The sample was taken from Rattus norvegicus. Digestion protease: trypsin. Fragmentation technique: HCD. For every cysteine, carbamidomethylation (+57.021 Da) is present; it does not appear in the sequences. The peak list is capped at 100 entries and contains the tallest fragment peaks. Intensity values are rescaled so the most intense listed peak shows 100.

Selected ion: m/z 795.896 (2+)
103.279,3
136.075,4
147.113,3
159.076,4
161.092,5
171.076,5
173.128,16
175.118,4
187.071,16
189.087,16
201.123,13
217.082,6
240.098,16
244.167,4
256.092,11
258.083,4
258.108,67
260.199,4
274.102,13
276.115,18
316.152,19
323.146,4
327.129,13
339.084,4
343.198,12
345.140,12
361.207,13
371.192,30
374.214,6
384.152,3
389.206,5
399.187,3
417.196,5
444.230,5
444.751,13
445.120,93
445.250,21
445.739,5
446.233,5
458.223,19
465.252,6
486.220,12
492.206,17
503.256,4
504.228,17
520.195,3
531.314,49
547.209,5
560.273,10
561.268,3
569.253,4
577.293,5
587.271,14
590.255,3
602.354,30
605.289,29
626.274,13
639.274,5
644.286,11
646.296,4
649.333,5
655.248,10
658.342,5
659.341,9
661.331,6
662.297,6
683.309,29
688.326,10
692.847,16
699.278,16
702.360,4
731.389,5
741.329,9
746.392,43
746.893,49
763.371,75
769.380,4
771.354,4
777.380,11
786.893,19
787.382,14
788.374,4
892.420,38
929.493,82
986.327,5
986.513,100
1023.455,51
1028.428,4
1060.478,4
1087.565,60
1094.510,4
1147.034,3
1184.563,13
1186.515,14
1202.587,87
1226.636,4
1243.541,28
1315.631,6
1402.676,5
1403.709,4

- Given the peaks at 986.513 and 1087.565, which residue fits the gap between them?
  That is a gap of 101.052, so it matches threonine (T) (residue mass 101.048).

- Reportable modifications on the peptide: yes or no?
  No, none to report.

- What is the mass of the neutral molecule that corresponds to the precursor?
  That works out to 1589.777 Da: (m/z − 1.00728) × 2.

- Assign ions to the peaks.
  147.113 [y1], 260.199 [y2], 531.314 [y5], 602.354 [y6], 731.389 [y7], 929.493 [y9], 465.252 [y9 2+], 986.513 [y10], 1087.565 [y11], 1202.587 [y12], 658.342 [y13 2+], 189.087 [b2], 276.115 [b3], 389.206 [b4], 504.228 [b5], 605.289 [b6], 662.297 [b7], 1060.478 [b11], 1184.563 [y12-H2O], 649.333 [y13-H2O 2+], 692.847 [y14-H2O 2+], 171.076 [b2-H2O], 258.108 [b3-H2O], 371.192 [b4-H2O], 486.220 [b5-H2O], 587.271 [b6-H2O], 644.286 [b7-H2O], 741.329 [b8-H2O], 161.092 [a2], 361.207 [a4], 786.893 [parent-H2O 2+], 787.382 [parent-NH3 2+], 159.076 [int. TG], 173.128 [int. SI-CO], 201.123 [int. SI], 217.082 [int. DT], 256.092 [int. DTG-H2O], 274.102 [int. DTG], 316.152 [int. SID], 399.187 [int. PTEA], 417.196 [int. TSID]

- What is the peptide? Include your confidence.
  STSIDTGPTEAPSSLK
Est. probability: 99%
Lower-ranked matches: none